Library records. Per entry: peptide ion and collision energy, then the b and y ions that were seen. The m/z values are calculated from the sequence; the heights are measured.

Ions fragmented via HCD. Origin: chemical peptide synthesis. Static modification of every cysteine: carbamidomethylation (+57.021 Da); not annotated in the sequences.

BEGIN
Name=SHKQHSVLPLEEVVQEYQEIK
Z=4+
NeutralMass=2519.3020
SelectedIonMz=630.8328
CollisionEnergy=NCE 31
m/z 相対強度 帰属
147.113 160 y1
161.089 20 b4^3
225.098 120 b2
260.197 100 y2
338.854 10 b9^3
340.684 10 y5^2
389.239 60 y3
419.563 20 b11^3
459.251 130 b8^2
462.577 20 b12^3
469.235 190 y7^2
507.778 80 b9^2
517.298 60 y4
518.769 40 y8^2
564.320 270 b10^2
568.303 50 y9^2
618.311 20 b5
628.841 450 b11^2
680.361 250 y5
693.362 999 b12^2
705.343 20 b6
711.364 20 b18^3
723.379 10 y18^3
742.896 410 b13^2
754.378 20 b19^3
792.431 90 b14^2
804.411 70 b7
809.404 280 y6
856.460 30 b15^2
917.495 190 b8
920.981 30 b16^2
937.463 360 y7
1002.513 20 b17^2
1036.531 170 y8
1127.632 10 b10
1131.063 10 b19^2
1385.717 10 b12
END

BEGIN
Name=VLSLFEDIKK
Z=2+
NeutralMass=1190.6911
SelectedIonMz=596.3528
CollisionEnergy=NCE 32
m/z 相対強度 帰属
147.113 60 y1
213.160 410 b2
275.208 130 y2
300.192 150 b3
388.292 110 y3
390.219 30 y6^2
446.761 50 y7^2
490.277 140 y8^2
503.319 80 y4
546.819 120 y9^2
632.361 130 y5
779.430 410 y6
892.514 170 y7
979.546 999 y8
1092.630 90 y9
END

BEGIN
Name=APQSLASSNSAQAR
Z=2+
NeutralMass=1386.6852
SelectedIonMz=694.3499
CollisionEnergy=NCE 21
m/z 相対強度 帰属
169.097 50 b2
175.119 60 y1
246.156 110 y2
297.156 70 b3
374.215 70 y3
384.188 120 b4
445.252 50 y4
497.272 380 b5
532.284 110 y5
568.309 390 b6
610.305 220 y12^2
646.327 160 y6
655.341 120 b7
658.831 430 y13^2
733.359 320 y7
742.373 40 b8
820.391 649 y8
856.416 50 b9
891.428 999 y9
943.448 20 b10
1004.512 170 y10
1014.485 40 b11
1091.544 280 y11
1142.544 50 b12
1213.581 40 b13
1219.603 90 y12
END

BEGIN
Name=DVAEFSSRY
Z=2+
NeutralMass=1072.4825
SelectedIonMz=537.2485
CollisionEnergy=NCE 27
m/z 相対強度 帰属
182.081 30 y1
215.103 529 b2
286.140 210 b3
330.161 30 y5^2
338.182 20 y2
415.182 100 b4
425.214 70 y3
430.201 30 y7^2
512.246 310 y4
659.315 729 y5
788.357 430 y6
859.394 999 y7
892.416 30 b8
END

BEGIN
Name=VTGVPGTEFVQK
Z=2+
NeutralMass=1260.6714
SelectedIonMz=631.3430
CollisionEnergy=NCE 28
m/z 相対強度 帰属
201.123 120 b2
258.145 200 b3
357.213 140 b4
374.240 10 y3
453.240 220 y8^2
521.308 20 y4
808.420 30 y7
888.446 10 b9
905.473 999 y8
1061.563 80 y10
1162.610 10 y11
END

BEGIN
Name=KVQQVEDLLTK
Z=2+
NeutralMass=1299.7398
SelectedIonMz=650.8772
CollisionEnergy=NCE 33
m/z 相対強度 帰属
147.113 447 y1
228.171 164 b2
248.160 999 y2
361.245 268 y3
414.217 45 b7^2
474.329 388 y4
484.288 45 b4
537.295 45 y9^2
577.824 30 b10^2
583.356 134 b5
589.356 224 y5
712.399 119 b6
718.398 373 y6
817.467 343 y7
827.426 656 b7
940.510 447 b8
945.525 254 y8
1053.594 239 b9
1073.584 343 y9
1172.652 283 y10
END

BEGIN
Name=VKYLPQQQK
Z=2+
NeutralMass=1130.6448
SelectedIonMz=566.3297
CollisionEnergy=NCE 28
m/z 相対強度 帰属
147.113 129 y1
228.171 290 b2
391.234 161 b3
403.230 64 y3
504.318 97 b4
516.795 290 y8^2
628.341 967 y5
741.425 290 y6
904.489 999 y7
END